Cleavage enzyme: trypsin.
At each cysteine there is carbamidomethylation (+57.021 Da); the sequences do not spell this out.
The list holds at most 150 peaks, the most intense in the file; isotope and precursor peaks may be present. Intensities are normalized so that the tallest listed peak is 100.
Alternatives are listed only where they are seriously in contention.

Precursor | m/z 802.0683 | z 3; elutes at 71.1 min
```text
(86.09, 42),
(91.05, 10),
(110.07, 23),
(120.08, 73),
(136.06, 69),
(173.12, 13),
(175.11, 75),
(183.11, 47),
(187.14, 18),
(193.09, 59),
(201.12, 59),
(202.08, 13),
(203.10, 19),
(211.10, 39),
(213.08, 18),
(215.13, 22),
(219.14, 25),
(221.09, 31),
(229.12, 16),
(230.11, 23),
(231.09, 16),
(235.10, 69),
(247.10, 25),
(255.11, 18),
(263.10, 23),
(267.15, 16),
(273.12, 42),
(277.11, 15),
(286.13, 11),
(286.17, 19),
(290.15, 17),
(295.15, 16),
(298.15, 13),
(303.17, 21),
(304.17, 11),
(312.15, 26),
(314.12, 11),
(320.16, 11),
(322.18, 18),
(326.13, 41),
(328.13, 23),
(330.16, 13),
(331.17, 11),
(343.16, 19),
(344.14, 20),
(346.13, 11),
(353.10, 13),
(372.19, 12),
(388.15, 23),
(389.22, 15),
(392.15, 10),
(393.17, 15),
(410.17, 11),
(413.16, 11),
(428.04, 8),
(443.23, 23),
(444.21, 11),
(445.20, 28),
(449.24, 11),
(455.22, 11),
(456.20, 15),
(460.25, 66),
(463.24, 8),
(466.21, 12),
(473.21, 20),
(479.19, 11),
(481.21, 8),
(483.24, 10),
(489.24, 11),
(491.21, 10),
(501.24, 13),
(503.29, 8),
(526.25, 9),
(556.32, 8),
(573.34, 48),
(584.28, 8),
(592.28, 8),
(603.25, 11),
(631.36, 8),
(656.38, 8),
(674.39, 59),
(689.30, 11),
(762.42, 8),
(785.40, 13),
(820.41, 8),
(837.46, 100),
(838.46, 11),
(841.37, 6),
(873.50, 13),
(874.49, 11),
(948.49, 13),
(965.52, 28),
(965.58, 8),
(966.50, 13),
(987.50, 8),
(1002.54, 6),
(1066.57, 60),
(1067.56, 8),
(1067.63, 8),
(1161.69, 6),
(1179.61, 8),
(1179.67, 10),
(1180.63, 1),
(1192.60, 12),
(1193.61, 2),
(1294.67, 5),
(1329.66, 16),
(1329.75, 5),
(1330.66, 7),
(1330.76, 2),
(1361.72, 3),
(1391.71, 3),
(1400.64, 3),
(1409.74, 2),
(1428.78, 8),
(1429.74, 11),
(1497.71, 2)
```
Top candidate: EVDFFSIGTNDLTQYTLAVDR, probability 99%
Calculated mass: 2403.1594 Da
Precursor mass error: +9.8 ppm
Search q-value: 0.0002
Neutral mass: 2403.183 Da
Residues the ladder does not order: E1-V2, F5-N10
Assigned peaks: 175.11 y1 | 201.12 a2 | 211.10 b2-H2O | 229.12 b2 | 273.12 y2-NH3 | 286.17 TLA internal | 290.15 y2 | 326.13 b3-H2O | 343.16 NDL internal | 344.14 b3 | 372.19 y3-NH3 | 388.15 GTND internal | 389.22 y3 | 393.17 TQY internal | 410.17 DFF internal | 443.23 y4-NH3 | 444.21 TNDL internal | 449.24 YTLA internal | 460.25 y4 | 473.21 b4-H2O | 483.24 y8²⁺ | 491.21 b4 | 556.32 y5-NH3 | 573.34 y5 | 656.38 y6-H2O | 674.39 y6 | 820.41 b7-H2O | 837.46 y7 | 838.46 y7 13C | 948.49 y8-NH3 | 965.52 y8 | 1066.57 y9 | 1067.56 y9 13C | 1179.67 y10 | 1294.67 y11 | 1391.71 y12-NH3
Apparently also in the isolation window: GYVFVTETDTEVIAHLVHWELEQGGTLR (4+), giving 320.16 b3 | 503.29 y5 | 631.36 y6 | 1002.54 y9